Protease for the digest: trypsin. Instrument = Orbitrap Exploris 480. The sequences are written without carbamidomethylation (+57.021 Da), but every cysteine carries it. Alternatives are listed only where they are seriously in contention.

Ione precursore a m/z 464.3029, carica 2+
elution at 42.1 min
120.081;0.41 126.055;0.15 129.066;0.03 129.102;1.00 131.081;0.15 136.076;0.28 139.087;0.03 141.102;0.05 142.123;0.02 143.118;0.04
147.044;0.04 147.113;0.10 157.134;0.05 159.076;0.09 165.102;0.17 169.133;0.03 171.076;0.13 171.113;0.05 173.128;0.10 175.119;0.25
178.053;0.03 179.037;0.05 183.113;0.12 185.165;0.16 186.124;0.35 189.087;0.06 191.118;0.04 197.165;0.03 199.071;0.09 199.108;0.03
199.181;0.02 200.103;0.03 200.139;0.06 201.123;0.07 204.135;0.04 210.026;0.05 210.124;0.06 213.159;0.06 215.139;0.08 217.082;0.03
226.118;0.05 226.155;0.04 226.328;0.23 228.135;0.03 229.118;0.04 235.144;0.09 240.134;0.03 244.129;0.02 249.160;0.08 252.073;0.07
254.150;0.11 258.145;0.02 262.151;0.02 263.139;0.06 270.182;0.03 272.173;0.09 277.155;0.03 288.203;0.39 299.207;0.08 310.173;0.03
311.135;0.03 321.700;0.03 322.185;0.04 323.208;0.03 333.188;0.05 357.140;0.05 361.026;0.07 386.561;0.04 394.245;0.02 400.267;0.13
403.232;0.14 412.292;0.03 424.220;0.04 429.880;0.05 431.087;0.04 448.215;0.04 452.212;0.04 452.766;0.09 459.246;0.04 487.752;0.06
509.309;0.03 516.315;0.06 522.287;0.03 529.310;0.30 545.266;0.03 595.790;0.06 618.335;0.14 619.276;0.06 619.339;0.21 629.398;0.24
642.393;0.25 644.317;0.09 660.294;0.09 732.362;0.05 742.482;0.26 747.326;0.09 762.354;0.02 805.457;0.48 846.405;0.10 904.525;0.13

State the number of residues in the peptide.
The peptide is 8 residues long.

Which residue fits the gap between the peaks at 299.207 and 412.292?
The interval measures 113.085 and matches leucine or isoleucine (L/I), residue mass 113.084.

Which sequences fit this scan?
GKILIDIR 99%

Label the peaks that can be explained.
y1 = 175.12, y2 = 288.20, y3 = 403.23, y4 = 516.32, y5 = 629.40, y6 = 742.48, b2 = 186.12, b3 = 299.21, b4 = 412.29
Probably co-isolated: ESGTLVYIEKPR [z=3] - b2 = 217.08, y2 = 272.17, y3 = 400.27, y4 = 529.31, y5 = 642.39, y6 = 805.46, y7 = 904.53